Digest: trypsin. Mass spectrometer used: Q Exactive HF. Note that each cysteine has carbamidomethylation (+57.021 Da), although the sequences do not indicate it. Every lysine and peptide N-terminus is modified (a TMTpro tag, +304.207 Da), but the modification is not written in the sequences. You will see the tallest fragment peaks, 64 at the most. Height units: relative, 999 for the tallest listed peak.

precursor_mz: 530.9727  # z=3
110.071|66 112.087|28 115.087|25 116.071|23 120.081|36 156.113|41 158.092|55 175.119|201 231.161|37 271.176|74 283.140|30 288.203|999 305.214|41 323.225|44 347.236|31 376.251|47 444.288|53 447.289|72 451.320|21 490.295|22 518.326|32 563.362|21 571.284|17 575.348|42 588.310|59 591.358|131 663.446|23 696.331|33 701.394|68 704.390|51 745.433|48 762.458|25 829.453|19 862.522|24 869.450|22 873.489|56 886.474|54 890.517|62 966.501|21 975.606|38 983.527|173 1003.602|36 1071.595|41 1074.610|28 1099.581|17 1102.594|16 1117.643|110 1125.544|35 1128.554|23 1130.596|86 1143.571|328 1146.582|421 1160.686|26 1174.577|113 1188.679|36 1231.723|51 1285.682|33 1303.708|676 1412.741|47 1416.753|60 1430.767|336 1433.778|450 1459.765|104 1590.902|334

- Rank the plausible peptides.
  RFPGQLNADLR 99%

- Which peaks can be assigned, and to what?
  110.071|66[?] 112.087|28[Imm-R-NH3] 115.087|25[?] 116.071|23[?] 120.081|36[Imm-F] 156.113|41[?] 158.092|55[y1-NH3] 175.119|201[y1] 231.161|37[b1++] 271.176|74[y2-NH3] 283.140|30[int(PGQ)] 288.203|999[y2] 305.214|41[whole tag] 323.225|44[?] 347.236|31[?] 376.251|47[?] 444.288|53[?] 447.289|72[?] 451.320|21[?] 490.295|22[?] 518.326|32[?] 563.362|21[?] 571.284|17[y5-NH3] 575.348|42[?] 588.310|59[y5] 591.358|131[b2-NH3] 663.446|23[?] 696.331|33[?] 701.394|68[y6] 704.390|51[?] 745.433|48[b4-NH3] 762.458|25[b4] 829.453|19[y7] 862.522|24[a5] 869.450|22[y8-NH3] 873.489|56[b5-NH3] 886.474|54[y8] 890.517|62[b5] 966.501|21[y9-NH3] 975.606|38[a6] 983.527|173[y9] 1003.602|36[b6] 1071.595|41[?] 1074.610|28[?] 1099.581|17[?] 1102.594|16[?] 1117.643|110[b7] 1125.544|35[?] 1128.554|23[?] 1130.596|86[y10] 1143.571|328[?] 1146.582|421[?] 1160.686|26[a8] 1174.577|113[?] 1188.679|36[b8] 1231.723|51[?] 1285.682|33[?] 1303.708|676[b9] 1412.741|47[?] 1416.753|60[?] 1430.767|336[?] 1433.778|450[?] 1459.765|104[?] 1590.902|334[prec]

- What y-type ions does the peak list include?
  y1, y2, y5, y6, y7, y8, y9 and y10.

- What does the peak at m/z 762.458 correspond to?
  The peak at m/z 762.458 is the ion b4, which here means the first 4 residues (RFPG), charge 1+.

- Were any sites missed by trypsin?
  1, on the C-terminal side of R1.

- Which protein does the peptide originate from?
  Tubulin beta-3 chain (Tubb3, Q4QRB4), residues 241 to 251 (other genes whose proteins hold it: 9).